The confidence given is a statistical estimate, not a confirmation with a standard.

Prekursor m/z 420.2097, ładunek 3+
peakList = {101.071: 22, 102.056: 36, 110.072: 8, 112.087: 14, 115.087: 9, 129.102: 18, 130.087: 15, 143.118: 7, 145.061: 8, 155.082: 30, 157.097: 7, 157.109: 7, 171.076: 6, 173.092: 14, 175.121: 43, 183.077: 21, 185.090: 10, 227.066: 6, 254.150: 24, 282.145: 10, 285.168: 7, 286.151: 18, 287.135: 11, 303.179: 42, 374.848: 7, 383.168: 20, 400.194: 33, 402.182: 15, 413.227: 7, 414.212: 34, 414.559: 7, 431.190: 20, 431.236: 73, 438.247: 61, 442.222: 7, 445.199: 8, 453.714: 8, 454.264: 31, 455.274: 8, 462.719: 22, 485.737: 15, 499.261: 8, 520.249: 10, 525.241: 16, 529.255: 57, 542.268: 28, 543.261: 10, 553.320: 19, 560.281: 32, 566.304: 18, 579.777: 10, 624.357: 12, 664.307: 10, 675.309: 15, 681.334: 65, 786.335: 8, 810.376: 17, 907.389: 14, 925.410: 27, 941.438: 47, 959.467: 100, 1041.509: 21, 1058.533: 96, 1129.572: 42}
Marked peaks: 175.12 y1 | 303.18 y2 | 431.24 y3 | 560.28 y4 | 675.31 y5 | 402.18 y6++ | 959.47 y7 | 1058.53 y8 | 1129.57 y9 | 157.11 y1-H2O | 285.17 y2-H2O | 286.15 y2-NH3 | 413.23 y3-H2O | 542.27 y4-H2O | 543.26 y4-NH3 | 786.34 y6-NH3 | 1041.51 y8-NH3 | 183.08 b2-H2O | 282.15 b3-H2O | 438.25 b4-H2O | 566.30 b5-H2O | 681.33 b6-H2O | 810.38 b7-H2O | 102.06 a1 | 173.09 a2 | 414.21 p-H2O+++ | 400.19 RQD internal | 455.27 AVRQ internal | 499.26 VRQD internal | 101.07 immonium Q | 112.09 immonium R-NH3
Matches:
1. EAVRQDEQQR [0.99]
Modified residues: none
Formula: C49H83N19O20
Backbone bonds with an ion: 9 of 9
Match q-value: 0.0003
Protein: Ribosome-binding protein 1 (RRBP1, Q9P2E9)
Protein positions: 843-852

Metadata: Source organism: Homo sapiens. Conditions of this sample: extract: MHC class I immunoprecipitated peptides. Digestion: none; peptides measured without protease treatment. The spectra were recorded on orbitrap.